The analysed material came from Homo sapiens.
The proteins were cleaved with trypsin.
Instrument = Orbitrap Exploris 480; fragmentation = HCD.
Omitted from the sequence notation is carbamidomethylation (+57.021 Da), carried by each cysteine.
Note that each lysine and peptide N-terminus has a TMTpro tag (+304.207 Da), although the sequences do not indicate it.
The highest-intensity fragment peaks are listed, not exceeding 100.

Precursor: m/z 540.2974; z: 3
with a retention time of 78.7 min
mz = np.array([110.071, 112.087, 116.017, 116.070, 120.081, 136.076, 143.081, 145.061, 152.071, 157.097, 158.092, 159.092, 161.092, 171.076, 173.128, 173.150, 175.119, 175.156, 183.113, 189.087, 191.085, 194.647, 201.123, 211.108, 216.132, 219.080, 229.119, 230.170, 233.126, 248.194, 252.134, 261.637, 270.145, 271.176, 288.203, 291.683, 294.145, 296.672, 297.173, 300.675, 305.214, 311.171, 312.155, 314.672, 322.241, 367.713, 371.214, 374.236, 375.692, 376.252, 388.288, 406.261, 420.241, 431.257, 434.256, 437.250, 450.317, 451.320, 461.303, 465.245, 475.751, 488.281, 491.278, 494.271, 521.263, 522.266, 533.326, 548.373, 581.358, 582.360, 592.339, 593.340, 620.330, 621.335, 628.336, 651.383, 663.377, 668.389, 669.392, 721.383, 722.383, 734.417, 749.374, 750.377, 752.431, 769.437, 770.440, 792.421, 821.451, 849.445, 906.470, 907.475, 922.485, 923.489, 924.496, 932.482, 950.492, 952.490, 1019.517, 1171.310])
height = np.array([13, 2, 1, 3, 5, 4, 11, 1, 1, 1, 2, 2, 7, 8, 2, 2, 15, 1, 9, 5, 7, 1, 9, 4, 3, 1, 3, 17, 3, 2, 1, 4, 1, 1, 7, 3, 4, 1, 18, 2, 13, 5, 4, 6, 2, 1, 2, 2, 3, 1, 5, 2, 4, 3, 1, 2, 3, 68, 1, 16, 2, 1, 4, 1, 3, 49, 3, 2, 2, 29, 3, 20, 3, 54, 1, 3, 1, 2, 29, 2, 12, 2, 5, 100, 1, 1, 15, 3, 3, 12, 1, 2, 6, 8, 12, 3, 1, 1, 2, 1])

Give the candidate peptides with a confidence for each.
CGVEVTSMK
Match probability: 0.99

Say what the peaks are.
157.097 internal-GV; 161.092 internal-TS-CO; 171.076 internal-TS-H2O; 173.128 internal-VT-CO; 183.113 internal-VT-H2O; 189.087 internal-TS; 191.085 internal-SM-CO; 201.123 internal-VT; 211.108 internal-VE-H2O; 219.080 internal-SM; 229.119 internal-VE; 291.683 y2++; 305.214 whole tag; 437.250 a1; 451.320 y1; 465.245 b1; 494.271 a2; 522.266 b2; 582.360 y2; 593.340 a3; 621.335 b3; 651.383 y3-H2O; 669.392 y3; 722.383 a4; 750.377 b4; 752.431 y4-H2O; 770.440 y4; 821.451 a5; 849.445 b5; 932.482 b6-H2O; 950.492 b6; 1019.517 b7-H2O

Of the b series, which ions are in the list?
b1, b2, b3, b4, b5 and b6.

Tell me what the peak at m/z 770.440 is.
You are looking at y4 at m/z 770.440, which corresponds to the last 4 residues (TSMK), charge 1+.

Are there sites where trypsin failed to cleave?
None.

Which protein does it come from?
Long-chain-fatty-acid--CoA ligase 1 (ACSL1, P33121), residues 241 to 249.